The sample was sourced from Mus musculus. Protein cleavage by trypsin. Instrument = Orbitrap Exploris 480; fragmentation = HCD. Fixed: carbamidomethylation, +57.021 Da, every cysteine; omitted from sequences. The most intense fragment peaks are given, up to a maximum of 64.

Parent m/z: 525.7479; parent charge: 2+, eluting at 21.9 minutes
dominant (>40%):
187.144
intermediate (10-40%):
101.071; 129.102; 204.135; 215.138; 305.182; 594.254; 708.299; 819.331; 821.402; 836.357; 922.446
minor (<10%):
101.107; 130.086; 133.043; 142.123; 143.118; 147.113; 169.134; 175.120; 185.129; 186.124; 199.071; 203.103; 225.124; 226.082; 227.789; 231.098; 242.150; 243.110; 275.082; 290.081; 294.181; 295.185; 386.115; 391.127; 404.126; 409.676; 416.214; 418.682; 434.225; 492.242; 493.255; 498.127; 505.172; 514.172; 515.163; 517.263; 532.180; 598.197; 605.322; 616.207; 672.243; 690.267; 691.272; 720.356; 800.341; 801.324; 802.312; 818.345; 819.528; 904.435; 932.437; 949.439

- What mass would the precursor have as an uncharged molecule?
  M = (m/z − 1.00728) × 2 = 1049.481 Da.

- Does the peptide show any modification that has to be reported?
  No, nothing to report.

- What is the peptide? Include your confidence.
  TLQNCETGK
Assignment confidence: 99%

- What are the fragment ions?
  147.113 (y1), 204.135 (y2), 305.182 (y3), 434.225 (y4), 594.254 (y5), 708.299 (y6), 836.357 (y7), 418.682 (y7^2), 949.439 (y8), 215.138 (b2), 129.102 (y1-18), 130.086 (y1-17), 186.124 (y2-18), 416.214 (y4-18), 691.272 (y6-17), 818.345 (y7-18), 819.331 (y7-17), 409.676 (y7-18^2), 187.144 (a2), 203.103 (internal-ET-28), 231.098 (internal-ET), 242.150 (internal-LQ), 243.110 (internal-QN), 275.082 (internal-NC), 290.081 (internal-CE), 386.115 (internal-NCE-18), 391.127 (internal-CET), 404.126 (internal-NCE), 505.172 (internal-NCET), 532.180 (internal-QNCE), 101.071 (immonium Q), 101.107 (immonium K), 133.043 (immonium C(cam))
Probably co-isolated: KTTDISTER, charge 2, m/z 525.77; its peaks: 175.120 (y1), 492.242 (y4), 605.322 (y5), 720.356 (y6), 821.402 (y7), 922.446 (y8)